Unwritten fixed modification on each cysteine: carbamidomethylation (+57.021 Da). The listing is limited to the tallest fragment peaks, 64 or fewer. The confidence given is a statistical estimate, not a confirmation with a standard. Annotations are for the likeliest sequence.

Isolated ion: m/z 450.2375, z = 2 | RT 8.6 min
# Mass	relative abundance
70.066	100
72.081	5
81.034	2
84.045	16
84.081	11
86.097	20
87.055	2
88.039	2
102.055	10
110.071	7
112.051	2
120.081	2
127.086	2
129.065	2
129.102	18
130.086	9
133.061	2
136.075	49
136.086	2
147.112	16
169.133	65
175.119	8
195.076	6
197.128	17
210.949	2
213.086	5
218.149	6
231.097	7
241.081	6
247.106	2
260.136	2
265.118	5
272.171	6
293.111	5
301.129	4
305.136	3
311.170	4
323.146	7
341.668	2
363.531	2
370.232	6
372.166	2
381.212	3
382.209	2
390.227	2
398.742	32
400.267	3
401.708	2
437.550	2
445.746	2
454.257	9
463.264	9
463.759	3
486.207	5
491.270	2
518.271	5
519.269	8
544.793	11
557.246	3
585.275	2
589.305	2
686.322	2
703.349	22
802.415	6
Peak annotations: 147.112 = y1 +K, 218.149 = y2 +A, 381.212 = y3 +Y, 518.271 = y4 +H, 589.305 = y5 +A, 703.349 = y6 +N, 802.415 = y7 +V, 197.128 = b2 +PV, 311.170 = b3 +N, 382.209 = b4 +A, 519.269 = b5 +H, 260.136 = b5^2, 341.668 = b6^2 +Y, 129.102 = y1-18, 130.086 = y1-17, 686.322 = y6-17, 169.133 = a2, 491.270 = a5, 301.129 = int. HY, 323.146 = int. NAH, 372.166 = int. AHY, 486.207 = int. NAHY, 70.066 = P immonium, 72.081 = V immonium, 84.081 = K-17 immonium, 87.055 = N immonium, 110.071 = H immonium, 136.075 = Y immonium
Candidate: PVNAHYAK (probable, 90%)
Modifications: none
Calculated monoisotopic mass: 898.4661 Da
Share of listed intensity explained: 65%
Cleavages seen: 7 of 7
Protein match: Polypyrimidine tract-binding protein 3 (PTBP3, O95758)
Protein's organism: Homo sapiens
Measured neutral mass: 898.460 Da
Residues the ladder does not order: none

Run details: Species of origin: Homo sapiens. Sample conditions: strain: K562; treatment: none (nuclear proteome); extract: nuclear extract, FASP digest; method: label-free, SAX fractionation; fraction: SAX pH 5. The method of fragmentation was HCD.